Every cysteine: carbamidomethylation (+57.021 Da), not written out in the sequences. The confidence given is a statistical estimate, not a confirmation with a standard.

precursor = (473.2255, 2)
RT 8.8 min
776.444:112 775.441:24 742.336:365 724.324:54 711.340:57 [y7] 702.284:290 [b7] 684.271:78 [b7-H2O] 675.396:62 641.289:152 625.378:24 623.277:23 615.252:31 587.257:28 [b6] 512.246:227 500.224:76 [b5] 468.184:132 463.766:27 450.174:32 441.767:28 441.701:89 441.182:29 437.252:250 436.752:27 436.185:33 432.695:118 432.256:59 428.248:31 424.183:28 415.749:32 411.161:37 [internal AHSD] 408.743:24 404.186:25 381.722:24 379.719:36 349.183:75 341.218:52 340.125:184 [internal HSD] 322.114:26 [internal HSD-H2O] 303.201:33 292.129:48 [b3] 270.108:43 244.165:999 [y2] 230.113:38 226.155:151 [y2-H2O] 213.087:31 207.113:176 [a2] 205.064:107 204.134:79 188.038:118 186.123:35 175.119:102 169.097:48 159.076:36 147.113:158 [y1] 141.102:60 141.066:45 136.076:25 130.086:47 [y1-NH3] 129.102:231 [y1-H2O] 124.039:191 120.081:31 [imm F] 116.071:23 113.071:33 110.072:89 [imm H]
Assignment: SFGAHSDPK
Estimated confidence: very high
Modifications: none
Calculated mass: 944.4352 Da
Explained intensity: 45%
Cleavages seen: 6 of 8
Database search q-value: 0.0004
Protein's organism: Phaffia rhodozyma
Neutral mass: 944.436 Da
Further peaks fit a co-eluting peptide: GM[Oxidation]TEYSSR (2+), giving y1 = 175.119, b2 = 205.064, y3 = 349.183, y4 = 512.246, y5 = 641.289, y6 = 742.336

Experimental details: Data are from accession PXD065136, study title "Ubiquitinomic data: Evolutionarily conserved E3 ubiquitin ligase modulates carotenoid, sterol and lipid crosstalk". Biological source: Phaffia rhodozyma. Digestion was done with trypsin. The mass spectrometer used was Q Exactive HF-X, with HCD as the fragmentation method.